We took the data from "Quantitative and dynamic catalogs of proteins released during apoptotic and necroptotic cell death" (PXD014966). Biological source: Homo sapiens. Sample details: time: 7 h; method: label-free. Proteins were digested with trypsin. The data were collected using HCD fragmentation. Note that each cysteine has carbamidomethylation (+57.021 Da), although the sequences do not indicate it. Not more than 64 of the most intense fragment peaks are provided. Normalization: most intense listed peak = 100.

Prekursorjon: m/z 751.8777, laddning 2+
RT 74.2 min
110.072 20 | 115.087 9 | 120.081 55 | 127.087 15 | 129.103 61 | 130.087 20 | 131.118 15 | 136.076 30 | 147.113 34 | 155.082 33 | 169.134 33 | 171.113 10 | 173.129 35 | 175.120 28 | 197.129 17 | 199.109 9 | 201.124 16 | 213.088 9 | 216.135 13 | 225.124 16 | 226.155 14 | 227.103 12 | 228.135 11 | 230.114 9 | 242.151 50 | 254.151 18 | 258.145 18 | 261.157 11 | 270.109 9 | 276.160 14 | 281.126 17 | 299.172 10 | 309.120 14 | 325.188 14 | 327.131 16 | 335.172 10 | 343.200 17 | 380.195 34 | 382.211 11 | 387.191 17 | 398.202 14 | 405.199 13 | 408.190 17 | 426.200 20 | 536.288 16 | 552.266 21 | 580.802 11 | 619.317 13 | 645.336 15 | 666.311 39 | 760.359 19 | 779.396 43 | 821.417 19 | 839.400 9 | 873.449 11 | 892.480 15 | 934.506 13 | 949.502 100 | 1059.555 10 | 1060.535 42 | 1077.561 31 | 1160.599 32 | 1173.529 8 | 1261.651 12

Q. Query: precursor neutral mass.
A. Computed: 1501.741 Da. Method: (m/z − 1.00728) × 2.

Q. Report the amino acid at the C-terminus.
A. Residue: lysine (K).

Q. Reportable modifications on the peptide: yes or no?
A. Yes, it carries deamidation on Q13.

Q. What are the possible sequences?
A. GDGPVQGIINFEQ[Deamidated]K (confidence 0.98)

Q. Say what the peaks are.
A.
949.502  y8
129.103  y1-H2O
120.081  imm. F
779.396  y6
1060.535  y9-NH3
666.311  y5
147.113  y1
1077.561  y9
552.266  y4
130.087  y1-NH3
426.200  b5
254.151  internal GPV
258.145  y2-H2O
408.190  b5-H2O
387.191  y3-H2O
327.131  b4
892.480  y7
325.188  internal PVQ
276.160  y2
398.202  a5
309.120  b4-H2O
405.199  y3
382.211  internal GPVQ
1059.555  y9-H2O
299.172  internal QGI
270.109  internal DGP

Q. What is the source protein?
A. Superoxide dismutase [Cu-Zn] (SOD1, P00441), residues 11 to 24.

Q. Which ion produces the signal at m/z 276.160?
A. For m/z 276.160, the assignment is y2: the last 2 residues (QK), charge 1+.

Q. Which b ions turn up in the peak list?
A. b4 and b5.

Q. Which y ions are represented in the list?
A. y1, y2, y3, y4, y5, y6, y7, y8 and y9.